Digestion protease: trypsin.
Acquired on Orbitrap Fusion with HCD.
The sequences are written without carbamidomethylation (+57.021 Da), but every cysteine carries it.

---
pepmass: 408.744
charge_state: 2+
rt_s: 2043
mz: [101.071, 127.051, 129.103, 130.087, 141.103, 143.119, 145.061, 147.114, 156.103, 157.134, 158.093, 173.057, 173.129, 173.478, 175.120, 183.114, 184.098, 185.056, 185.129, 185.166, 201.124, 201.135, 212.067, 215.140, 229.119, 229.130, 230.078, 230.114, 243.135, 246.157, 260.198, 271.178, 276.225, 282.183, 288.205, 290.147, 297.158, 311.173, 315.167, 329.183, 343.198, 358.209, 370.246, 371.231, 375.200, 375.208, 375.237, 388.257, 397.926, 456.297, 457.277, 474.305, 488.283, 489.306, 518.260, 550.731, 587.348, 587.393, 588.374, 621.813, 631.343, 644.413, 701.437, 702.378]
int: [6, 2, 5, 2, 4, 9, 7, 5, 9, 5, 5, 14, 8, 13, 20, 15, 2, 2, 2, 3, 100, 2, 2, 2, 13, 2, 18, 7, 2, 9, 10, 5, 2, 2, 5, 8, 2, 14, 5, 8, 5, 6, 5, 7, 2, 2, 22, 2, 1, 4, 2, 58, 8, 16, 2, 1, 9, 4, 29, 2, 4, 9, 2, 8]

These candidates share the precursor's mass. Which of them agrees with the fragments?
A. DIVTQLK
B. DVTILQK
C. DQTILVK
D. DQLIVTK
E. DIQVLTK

Answer: A (DIVTQLK). Matched ions (b and y): 6 for A, 2 for B, 1 for C, 1 for D and 3 for E.

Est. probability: 98%
Peak annotations:
201.124  a2
588.374  y5
489.306  y4
311.173  internal-VTQ-H2O
229.119  b2
260.198  y2
329.183  internal-VTQ
371.231  y3-NH3
101.071  Imm-Q
370.246  y3-H2O
129.103  y1-H2O
147.114  y1
343.198  internal-TQL
388.257  y3
130.087  y1-NH3